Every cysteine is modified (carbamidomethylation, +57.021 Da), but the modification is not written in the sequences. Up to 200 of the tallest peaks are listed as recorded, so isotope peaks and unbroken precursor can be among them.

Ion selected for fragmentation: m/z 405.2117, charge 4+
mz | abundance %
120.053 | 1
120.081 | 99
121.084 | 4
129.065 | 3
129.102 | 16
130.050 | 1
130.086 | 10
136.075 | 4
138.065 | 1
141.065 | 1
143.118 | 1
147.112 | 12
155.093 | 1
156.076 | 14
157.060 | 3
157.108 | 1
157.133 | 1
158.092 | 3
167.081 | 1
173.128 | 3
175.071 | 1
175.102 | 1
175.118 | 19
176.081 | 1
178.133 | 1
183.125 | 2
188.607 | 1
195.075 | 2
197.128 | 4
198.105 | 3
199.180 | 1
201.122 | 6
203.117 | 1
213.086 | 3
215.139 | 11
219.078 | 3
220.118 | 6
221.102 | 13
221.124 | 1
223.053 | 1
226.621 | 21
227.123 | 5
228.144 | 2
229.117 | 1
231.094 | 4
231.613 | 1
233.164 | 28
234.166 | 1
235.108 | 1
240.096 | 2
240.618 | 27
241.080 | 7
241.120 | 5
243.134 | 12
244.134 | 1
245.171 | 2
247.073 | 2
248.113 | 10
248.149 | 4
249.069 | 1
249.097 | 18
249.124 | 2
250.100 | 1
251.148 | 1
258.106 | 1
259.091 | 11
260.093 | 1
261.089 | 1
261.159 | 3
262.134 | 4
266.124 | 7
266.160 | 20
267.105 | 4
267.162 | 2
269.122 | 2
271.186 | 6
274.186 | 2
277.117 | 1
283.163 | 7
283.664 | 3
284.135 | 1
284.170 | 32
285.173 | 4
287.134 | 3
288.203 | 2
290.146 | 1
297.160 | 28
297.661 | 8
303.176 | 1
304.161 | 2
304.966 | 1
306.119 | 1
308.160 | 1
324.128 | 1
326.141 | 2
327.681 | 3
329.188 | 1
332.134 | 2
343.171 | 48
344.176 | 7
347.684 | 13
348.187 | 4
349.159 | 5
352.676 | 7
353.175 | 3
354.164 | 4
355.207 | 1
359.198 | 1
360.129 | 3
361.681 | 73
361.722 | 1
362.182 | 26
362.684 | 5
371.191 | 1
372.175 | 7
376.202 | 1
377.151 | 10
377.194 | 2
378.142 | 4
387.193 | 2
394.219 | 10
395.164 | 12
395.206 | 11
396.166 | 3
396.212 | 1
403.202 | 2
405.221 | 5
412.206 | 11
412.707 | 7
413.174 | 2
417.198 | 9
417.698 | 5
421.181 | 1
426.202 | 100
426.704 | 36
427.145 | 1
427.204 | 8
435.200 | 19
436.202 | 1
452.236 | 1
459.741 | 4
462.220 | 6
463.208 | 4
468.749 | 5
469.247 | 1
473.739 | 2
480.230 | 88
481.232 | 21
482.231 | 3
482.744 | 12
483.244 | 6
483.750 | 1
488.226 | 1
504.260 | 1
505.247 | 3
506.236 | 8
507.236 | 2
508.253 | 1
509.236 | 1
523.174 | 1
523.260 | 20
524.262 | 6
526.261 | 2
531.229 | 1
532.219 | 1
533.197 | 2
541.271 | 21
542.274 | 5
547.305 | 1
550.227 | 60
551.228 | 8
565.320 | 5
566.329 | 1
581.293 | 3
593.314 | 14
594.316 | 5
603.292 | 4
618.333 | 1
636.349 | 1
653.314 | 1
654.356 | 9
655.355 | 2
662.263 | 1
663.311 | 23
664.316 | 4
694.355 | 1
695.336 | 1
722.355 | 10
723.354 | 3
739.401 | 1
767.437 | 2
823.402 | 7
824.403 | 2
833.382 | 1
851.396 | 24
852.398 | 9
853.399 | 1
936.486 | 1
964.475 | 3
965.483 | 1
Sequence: RADHLEELLEQHK
Est. probability: 99%
Other candidates: none
Elemental formula: C69H112N22O23
Theoretical neutral mass: 1616.8271 Da
Bonds covered: 10 of 12
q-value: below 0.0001
Protein's organism: Mus musculus
Observed mass: 1616.818 Da
Order not fixed by the main ion series: R1-A2, E10-Q11
Peak annotations: b7^2 = 426.202; b4 = 480.230; b6^2 = 361.681; b3 = 343.171; b7^2 13C = 426.704; y2 = 284.170; b5^2 = 297.160; b4^2 = 240.618; b6^2 13C = 362.182; b7 = 851.396; y4 = 541.271; b4 13C = 481.232; y2-H2O = 266.160; y4-H2O = 523.260; y1-H2O = 129.102; b5 = 593.314; int(LE) = 243.134; y1 = 147.112; b8^2 = 482.744; int(EQH) = 395.164; int(EE) = 259.091; int(LE-CO) = 215.139; y3-NH3 = 395.206; y1-NH3 = 130.086; y3-H2O = 394.219; b6 = 722.355; b7 13C = 852.398; y5 = 654.356; b7-H2O^2 = 417.198; b5^2 13C = 297.661; b7^2 13C2 = 427.204; a7 = 823.402; int(LEE) = 372.175; b3 13C = 344.176; int(EE-H2O) = 241.080; int(QH) = 266.124; b6-H2O^2 = 352.676; b4-H2O = 462.220; b8^2 13C = 483.244; y4-H2O 13C = 524.262; a5 = 565.320; b4^2 13C = 241.120; y4 13C = 542.274; b6^2 13C2 = 362.684; b7-H2O^2 13C = 417.698; b5 13C = 594.316; int(EE-CO) = 231.094; y2 13C = 285.173; y4-H2O^2 = 262.134; int(LEE-H2O) = 354.164; y3-NH3^2 = 198.105; b6 13C = 723.354; b4 13C2 = 482.231; y5^2 = 327.681; b8 = 964.475; int(EQH) 13C = 396.166; b6-H2O^2 13C = 353.175; y5 13C = 655.355; y6 = 767.437; b2 = 228.144; b3-NH3 = 326.141; a7 13C = 824.403; y2-H2O 13C = 267.162; int(EQ-H2O) = 240.096; b8-H2O^2 = 473.739; a4 = 452.236; y3-NH3 13C = 396.212; int(HL) = 251.148; int(EE) 13C = 260.093; b7 13C2 = 853.399; y8-H2O^2 = 504.260; b8^2 13C2 = 483.750; int(EQ) = 258.106; int(HLEE) = 509.236; a8 = 936.486; b8 13C = 965.483; int(LE) 13C = 244.134; int(ADH) = 324.128; int(LEQ) = 371.191; y5-H2O = 636.349; b4-H2O^2 = 231.613; b7-H2O = 833.382

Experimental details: In terms of species, the sample is from Mus musculus. Conditions of this sample: material: male germ cells; fraction: fraction 1. Proteins were subjected to digestion with trypsin. Instrument: Q Exactive HF (fragmentation by HCD).